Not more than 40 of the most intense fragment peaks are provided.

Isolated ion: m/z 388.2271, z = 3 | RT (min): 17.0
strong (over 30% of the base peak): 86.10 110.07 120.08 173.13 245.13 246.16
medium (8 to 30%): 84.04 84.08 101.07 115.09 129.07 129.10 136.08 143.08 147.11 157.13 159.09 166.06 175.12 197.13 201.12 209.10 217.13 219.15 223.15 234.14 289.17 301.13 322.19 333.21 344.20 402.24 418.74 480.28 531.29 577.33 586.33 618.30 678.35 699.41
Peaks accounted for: 175.12 [y1], 586.33 [y5], 699.41 [y6], 418.74 [y7++], 143.08 [b2], 115.09 [a2], 322.19 [int(LAH)], 86.10 [immonium L/I], 110.07 [immonium H]
Proposed sequence: AALAHINSLPR
Estimated probability: 99%
Formula: C51H87N17O14; Theoretical neutral mass: 1161.6618 Da; Bond coverage: 5 of 10; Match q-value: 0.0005; Precursor neutral mass: 1161.659 Da

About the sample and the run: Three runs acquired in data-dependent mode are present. The peptides come from proteins digested with trypsin. For these spectra the fragmentation method was HCD.